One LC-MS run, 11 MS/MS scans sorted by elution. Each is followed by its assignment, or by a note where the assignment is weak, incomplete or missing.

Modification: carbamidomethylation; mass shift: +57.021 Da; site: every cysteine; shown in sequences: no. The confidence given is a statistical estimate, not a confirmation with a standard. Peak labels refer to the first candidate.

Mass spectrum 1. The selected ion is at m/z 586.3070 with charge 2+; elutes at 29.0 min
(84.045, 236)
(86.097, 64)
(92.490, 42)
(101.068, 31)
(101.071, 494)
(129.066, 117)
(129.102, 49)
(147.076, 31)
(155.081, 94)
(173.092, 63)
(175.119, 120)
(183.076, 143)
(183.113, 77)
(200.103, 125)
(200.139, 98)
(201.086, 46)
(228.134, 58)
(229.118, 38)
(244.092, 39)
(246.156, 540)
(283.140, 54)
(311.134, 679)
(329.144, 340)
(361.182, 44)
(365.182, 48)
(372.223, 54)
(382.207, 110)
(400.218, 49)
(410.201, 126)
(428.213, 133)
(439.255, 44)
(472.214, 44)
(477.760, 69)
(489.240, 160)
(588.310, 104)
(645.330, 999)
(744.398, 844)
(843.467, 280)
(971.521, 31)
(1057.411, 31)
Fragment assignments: 175.119 -> y1 +R; 246.156 -> y2 +A; 361.182 -> y3 +D; 489.240 -> y4 +Q; 588.310 -> y5 +V; 645.330 -> y6 +G; 744.398 -> y7 +V; 843.467 -> y8 +V; 971.521 -> y9 +Q; 201.086 -> b2 +EA; 329.144 -> b3 +Q; 428.213 -> b4 +V; 472.214 -> y4-NH3; 183.076 -> b2-H2O; 311.134 -> b3-H2O; 410.201 -> b4-H2O; 173.092 -> a2; 400.218 -> a4; 200.103 -> internal-AQ; 200.139 -> internal-QV-CO; 228.134 -> internal-QV; 244.092 -> internal-QD; 84.045 -> E-H2O immonium; 101.071 -> Q immonium
Matches:
1. EAQVVGVQDAR (near certain)

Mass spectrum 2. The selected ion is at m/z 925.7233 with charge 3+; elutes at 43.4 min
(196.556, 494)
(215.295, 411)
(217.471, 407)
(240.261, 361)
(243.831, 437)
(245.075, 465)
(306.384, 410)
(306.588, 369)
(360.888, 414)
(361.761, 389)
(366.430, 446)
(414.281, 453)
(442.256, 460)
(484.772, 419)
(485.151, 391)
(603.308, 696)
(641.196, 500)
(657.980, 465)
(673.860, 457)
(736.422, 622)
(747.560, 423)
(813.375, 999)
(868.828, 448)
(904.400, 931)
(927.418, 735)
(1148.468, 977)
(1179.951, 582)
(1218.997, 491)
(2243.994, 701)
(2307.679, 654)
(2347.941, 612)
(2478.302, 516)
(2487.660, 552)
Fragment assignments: 603.308 -> y5; 904.400 -> y8 +DGE; 1148.468 -> y10 +DE; 813.375 -> b7; 927.418 -> b8 +N
Matches:
1. DSDREPLNQGEEEQDEDGEEEAVR (toss-up)

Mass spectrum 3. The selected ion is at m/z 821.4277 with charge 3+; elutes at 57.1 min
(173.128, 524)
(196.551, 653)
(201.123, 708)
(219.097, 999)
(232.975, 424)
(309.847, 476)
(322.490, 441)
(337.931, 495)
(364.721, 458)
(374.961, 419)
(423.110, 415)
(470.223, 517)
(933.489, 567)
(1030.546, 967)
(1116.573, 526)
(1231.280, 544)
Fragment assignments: 1116.573 -> y10; 933.489 -> y17^2; 1030.546 -> y19^2 +PP
Matches:
1. ETATPPPPQTPTKPALTEEELSK (toss-up)

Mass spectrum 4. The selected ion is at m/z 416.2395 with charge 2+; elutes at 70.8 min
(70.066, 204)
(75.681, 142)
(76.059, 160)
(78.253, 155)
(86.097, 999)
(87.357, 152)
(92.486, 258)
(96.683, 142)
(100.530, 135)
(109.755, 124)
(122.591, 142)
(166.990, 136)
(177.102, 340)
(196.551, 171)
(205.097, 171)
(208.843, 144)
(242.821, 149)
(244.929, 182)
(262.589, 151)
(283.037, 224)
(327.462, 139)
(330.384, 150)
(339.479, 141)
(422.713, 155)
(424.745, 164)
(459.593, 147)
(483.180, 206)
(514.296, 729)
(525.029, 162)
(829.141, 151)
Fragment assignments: 514.296 -> y4; 205.097 -> b2 +GF; 177.102 -> a2; 70.066 -> P immonium; 86.097 -> L/I immonium
Matches:
1. GFIPLER (very likely)

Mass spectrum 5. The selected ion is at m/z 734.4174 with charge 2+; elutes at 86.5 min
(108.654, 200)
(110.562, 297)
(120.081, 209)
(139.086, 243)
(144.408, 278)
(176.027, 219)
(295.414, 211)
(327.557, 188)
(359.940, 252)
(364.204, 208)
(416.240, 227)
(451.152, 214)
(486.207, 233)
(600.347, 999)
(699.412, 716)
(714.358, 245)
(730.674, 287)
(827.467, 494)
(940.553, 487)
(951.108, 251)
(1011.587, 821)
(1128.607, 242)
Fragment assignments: 600.347 -> y6; 699.412 -> y7 +V; 827.467 -> y8 +Q; 940.553 -> y9 +L; 1011.587 -> y10 +A
Matches:
1. NTLQALQVPSAGLR (very likely)

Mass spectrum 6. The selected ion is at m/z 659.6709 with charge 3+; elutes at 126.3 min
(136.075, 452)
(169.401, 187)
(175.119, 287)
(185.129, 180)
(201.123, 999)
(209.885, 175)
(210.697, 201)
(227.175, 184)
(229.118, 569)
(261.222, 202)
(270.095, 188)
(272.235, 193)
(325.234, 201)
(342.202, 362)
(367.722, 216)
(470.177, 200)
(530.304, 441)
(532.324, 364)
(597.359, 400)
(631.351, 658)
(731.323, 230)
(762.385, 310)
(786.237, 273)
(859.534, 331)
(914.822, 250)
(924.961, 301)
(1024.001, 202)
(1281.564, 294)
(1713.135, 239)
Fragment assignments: 175.119 -> y1 +R; 530.304 -> y4 +QIN; 631.351 -> y5 +T; 762.385 -> y6 +M; 1281.564 -> y11; 229.118 -> b2 +DI; 342.202 -> b3 +L; 597.359 -> b6 +LAA; 201.123 -> a2; 185.129 -> internal-LA; 227.175 -> internal-IL
Matches:
1. DILLAAVSEDSTMTQINR (very likely)

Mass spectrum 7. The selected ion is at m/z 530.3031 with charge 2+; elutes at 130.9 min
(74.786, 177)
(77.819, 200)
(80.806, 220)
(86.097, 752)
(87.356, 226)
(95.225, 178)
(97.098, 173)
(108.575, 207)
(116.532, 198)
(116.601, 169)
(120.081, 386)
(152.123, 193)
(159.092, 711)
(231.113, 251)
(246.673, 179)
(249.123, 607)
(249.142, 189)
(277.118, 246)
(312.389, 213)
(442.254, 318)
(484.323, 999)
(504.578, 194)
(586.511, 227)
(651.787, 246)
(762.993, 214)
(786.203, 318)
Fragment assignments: 484.323 -> y4; 277.118 -> b2 +EF; 249.123 -> a2; 86.097 -> L/I immonium; 120.081 -> F immonium; 159.092 -> W immonium
Matches:
1. EFLWPVLR (very likely)

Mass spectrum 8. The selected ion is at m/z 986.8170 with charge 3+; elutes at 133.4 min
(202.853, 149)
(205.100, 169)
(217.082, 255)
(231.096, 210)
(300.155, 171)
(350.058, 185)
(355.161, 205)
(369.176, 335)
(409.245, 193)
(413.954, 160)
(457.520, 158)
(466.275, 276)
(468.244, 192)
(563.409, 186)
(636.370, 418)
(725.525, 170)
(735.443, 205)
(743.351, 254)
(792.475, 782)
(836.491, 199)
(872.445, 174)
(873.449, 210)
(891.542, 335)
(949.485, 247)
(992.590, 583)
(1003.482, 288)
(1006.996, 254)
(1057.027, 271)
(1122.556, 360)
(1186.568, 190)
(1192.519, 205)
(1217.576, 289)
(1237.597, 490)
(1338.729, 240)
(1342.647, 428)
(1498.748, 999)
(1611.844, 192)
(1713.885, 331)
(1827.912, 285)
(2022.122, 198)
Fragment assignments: 466.275 -> y3 +YKR; 735.443 -> y6 +GIV; 792.475 -> y7 +G; 891.542 -> y8 +V; 992.590 -> y9 +T; 1338.729 -> y12 +NTM; 1498.748 -> y13 +C; 1611.844 -> y14 +I; 949.485 -> y17^2 +ANT; 1006.996 -> y18^2 +D; 1186.568 -> y21^2 +EMV; 300.155 -> b3 +GIE; 369.176 -> b4-H2O; 468.244 -> b5-H2O; 217.082 -> internal-ES; 231.096 -> internal-TE
Matches:
1. GIESVTEMVDANTICNTMTVGGIVYKR (very likely)

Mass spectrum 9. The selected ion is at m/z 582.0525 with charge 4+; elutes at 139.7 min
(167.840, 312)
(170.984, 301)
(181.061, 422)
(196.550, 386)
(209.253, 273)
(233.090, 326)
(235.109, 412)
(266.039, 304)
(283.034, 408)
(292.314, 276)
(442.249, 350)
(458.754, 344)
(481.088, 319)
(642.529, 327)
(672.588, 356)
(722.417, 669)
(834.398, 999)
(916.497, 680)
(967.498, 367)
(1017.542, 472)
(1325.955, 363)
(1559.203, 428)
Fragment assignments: 722.417 -> y6; 916.497 -> y8 +GH; 458.754 -> y8^2; 1017.542 -> y9 +T; 834.398 -> b7
Matches:
1. KFDLSQDVIDFTGHSLALYR (toss-up)

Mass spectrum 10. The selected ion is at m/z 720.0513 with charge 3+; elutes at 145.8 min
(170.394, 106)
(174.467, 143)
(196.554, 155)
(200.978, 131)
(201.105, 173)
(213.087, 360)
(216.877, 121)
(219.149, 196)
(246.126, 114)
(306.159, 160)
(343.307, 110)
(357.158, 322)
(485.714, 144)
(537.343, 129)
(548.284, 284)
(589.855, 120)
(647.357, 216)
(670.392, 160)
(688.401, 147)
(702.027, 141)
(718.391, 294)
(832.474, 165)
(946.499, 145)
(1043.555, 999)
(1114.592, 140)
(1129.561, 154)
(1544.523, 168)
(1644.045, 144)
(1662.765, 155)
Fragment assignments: 306.159 -> y2 +MR; 548.284 -> y4 +LE; 647.357 -> y5 +V; 718.391 -> y6 +A; 946.499 -> y8 +DL; 1043.555 -> y9 +P; 1114.592 -> y10 +A; 688.401 -> b7; 670.392 -> b7-H2O; 219.149 -> a2; 213.087 -> internal-PD; 357.158 -> internal-PMQ
Matches:
1. FVGLGTLPMQAPDLAVLEMR (very likely)

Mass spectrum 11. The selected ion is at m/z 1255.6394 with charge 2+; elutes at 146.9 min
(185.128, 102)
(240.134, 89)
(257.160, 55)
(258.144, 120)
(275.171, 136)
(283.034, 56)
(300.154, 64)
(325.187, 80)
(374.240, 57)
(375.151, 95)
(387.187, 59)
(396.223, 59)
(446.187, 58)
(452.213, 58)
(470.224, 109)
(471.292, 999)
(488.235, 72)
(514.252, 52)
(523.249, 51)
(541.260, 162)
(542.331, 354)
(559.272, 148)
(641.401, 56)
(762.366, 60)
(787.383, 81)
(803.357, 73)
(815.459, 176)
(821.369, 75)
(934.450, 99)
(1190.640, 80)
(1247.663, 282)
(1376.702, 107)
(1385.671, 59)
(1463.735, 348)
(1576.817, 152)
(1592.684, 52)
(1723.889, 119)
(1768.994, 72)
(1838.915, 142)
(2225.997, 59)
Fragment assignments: 275.171 -> y2 +QK; 374.240 -> y3 +V; 471.292 -> y4 +P; 542.331 -> y5 +A; 641.401 -> y6 +V; 815.459 -> y8 +SS; 1190.640 -> y11 +FLD; 1247.663 -> y12 +G; 1376.702 -> y13 +E; 1463.735 -> y14 +S; 1576.817 -> y15 +L; 1723.889 -> y16 +F; 1838.915 -> y17 +D; 185.128 -> b2 +IA; 488.235 -> b5 +TSD; 559.272 -> b6 +A; 787.383 -> b8 +LD; 934.450 -> b9 +F; 257.160 -> y2-H2O; 258.144 -> y2-NH3; 470.224 -> b5-H2O; 541.260 -> b6-H2O; 300.154 -> internal-DAL; 325.187 -> internal-PVQ; 375.151 -> internal-ATSD; 387.187 -> internal-SDAL; 396.223 -> internal-APVQ
Matches:
1. IATSDALDFLSEGFLDSSVAPVQK (near certain)

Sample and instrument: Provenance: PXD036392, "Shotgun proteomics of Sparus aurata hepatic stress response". Organism: Sparus aurata. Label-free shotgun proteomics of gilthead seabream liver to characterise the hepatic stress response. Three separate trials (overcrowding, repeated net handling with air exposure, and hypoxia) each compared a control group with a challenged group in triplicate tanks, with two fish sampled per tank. Sample conditions: material: liver; trial: overcrowding; time: 54 days. Protease for the digest: trypsin. The measurements were made on Q Exactive.